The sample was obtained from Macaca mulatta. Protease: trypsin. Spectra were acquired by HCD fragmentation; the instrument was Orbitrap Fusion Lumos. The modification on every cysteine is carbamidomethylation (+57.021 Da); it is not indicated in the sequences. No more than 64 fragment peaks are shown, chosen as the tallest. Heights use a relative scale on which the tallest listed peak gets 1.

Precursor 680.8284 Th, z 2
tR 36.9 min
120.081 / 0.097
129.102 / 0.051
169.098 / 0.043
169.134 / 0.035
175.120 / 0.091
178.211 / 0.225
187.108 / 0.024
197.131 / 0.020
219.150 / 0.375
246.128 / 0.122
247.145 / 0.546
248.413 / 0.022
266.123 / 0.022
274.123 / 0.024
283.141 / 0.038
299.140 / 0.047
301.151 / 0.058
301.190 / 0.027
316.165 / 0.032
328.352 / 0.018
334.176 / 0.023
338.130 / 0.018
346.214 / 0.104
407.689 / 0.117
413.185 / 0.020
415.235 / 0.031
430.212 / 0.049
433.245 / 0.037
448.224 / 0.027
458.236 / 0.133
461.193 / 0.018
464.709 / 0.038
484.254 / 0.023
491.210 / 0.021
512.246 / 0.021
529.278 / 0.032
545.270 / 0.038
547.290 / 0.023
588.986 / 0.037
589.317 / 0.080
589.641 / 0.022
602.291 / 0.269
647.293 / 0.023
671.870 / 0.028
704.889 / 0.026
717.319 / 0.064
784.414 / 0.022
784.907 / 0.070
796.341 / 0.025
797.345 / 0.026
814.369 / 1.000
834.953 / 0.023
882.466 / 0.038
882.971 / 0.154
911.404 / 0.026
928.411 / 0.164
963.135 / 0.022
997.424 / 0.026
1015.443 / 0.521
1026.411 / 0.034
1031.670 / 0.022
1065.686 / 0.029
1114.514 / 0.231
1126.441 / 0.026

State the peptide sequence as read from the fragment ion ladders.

The precursor m/z of 680.8284 at charge 2+ translates to a neutral mass of 1359.642 Da.

Start at 19.018 (water plus a proton) and follow the y series from the C-terminus:
y1 175.120: +156.102 = R
y(n) 458.236: +283.116 = maybe P + W; order not shown
y(n) 545.270: +87.034 = S
y(n) 602.291: +57.021 = G
y(n) 717.319: +115.028 = D
y(n) 814.369: +97.050 = P
y(n) 928.411: +114.042 = N
y(n) 1015.443: +87.032 = S
y(n) 1114.514: +99.071 = V
The last y ion falls 246.14 short of MH+, which corresponds to maybe F + V; order not shown

Take a proton (1.007) as the start and read the b series from the N-terminus:
b2 247.145: +246.138 = maybe F + V; order not shown
b3 346.214: +99.069 = V
b4 433.245: +87.031 = S
b5 547.290: +114.045 = N

From these steps alone: {246.138}VSNPDGS{283.116}R.

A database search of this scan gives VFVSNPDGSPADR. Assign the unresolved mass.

VF weighs 246.137, for the gap of 246.138.
PAD weighs 283.117, for the gap of 283.116.
Peptide mass: 1359.642 Da (calculated).

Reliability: 99%
Ions assigned: 120.081 imm. F | 169.098 PA internal | 175.120 y(1) | 187.108 VS internal | 219.150 a(2) | 247.145 b(2) | 283.141 VSN-H2O internal | 301.151 VSN internal | 316.165 FVS-H2O internal | 334.176 FVS internal | 346.214 b(3) | 407.689 y(8)++ | 415.235 b(4)-H2O | 433.245 b(4) | 448.224 FVSN internal | 458.236 y(4) | 464.709 y(9)++ | 529.278 b(5)-H2O | 545.270 y(5) | 547.290 b(5) | 602.291 y(6) | 717.319 y(7) | 797.345 y(8)-NH3 | 814.369 y(8) | 928.411 y(9) | 1015.443 y(10) | 1114.514 y(11)